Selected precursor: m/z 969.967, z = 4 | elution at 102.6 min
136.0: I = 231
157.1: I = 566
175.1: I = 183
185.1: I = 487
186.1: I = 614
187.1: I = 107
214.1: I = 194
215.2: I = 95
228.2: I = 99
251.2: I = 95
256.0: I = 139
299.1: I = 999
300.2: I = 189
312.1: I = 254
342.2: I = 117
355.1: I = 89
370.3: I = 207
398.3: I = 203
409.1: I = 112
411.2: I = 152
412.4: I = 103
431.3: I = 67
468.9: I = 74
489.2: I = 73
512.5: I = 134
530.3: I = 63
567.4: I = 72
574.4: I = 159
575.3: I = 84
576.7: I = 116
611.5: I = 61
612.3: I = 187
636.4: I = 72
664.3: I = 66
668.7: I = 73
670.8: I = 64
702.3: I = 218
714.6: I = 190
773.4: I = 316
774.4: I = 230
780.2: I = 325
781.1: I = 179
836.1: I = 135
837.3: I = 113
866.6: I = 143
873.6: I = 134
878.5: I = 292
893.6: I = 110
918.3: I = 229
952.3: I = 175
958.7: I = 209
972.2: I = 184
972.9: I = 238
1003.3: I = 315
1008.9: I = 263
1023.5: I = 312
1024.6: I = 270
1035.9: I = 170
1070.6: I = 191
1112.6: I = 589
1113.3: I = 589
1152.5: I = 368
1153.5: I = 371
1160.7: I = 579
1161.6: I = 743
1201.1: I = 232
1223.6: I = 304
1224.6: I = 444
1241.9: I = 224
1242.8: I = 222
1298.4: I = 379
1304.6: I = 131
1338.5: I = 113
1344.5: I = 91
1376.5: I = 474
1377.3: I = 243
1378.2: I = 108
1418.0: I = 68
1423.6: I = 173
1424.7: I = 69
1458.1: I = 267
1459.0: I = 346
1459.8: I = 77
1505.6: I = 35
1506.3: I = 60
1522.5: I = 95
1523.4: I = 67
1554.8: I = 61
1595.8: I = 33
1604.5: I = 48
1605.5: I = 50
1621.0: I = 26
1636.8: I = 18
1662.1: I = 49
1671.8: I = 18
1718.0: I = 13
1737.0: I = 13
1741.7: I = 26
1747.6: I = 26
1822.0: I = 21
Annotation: y1 at 175.1, y2 at 312.1, y3 at 411.2, y4 at 574.4, y5 at 702.3, y6 at 773.4, y7++ at 468.9, y8 at 1023.5, y8++ at 512.5, y9 at 1152.5, y9++ at 576.7, y10 at 1223.6, y10++ at 612.3, y12 at 1423.6, y13 at 1554.8, y17++ at 1003.3, y21++ at 1241.9, y22++ at 1298.4, y24++ at 1376.5, y25++ at 1458.1, y25+++ at 972.2, y26++ at 1522.5, y30+++ at 1160.7, b2 at 185.1, b3 at 299.1, b4 at 398.3, b5++ at 228.2, a4 at 370.3, y1-H2O or a2 at 157.1, b21-H2O++ or b21-NH3++ at 1153.5, immonium Y at 136.0, y12 isotope at 1424.7
Proposed peptide: AINVGTDYEYGVLNIHLTAYDMSLAESYAQYVHR - high, 99%
Modified residues: none | Elemental formula: C174H258N44O55S | Calculated mass: 3875.8465 Da | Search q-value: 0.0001 | Source protein: Large ribosomal subunit protein mL48 (Mrpl48, Q8JZS9) | Protein's organism: Mus musculus

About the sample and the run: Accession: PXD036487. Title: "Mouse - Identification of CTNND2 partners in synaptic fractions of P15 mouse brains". Organism: Mus musculus. Protease: trypsin. Acquired on Orbitrap Fusion with HCD. Low-resolution MS/MS; allow 0.5 m/z on fragment masses.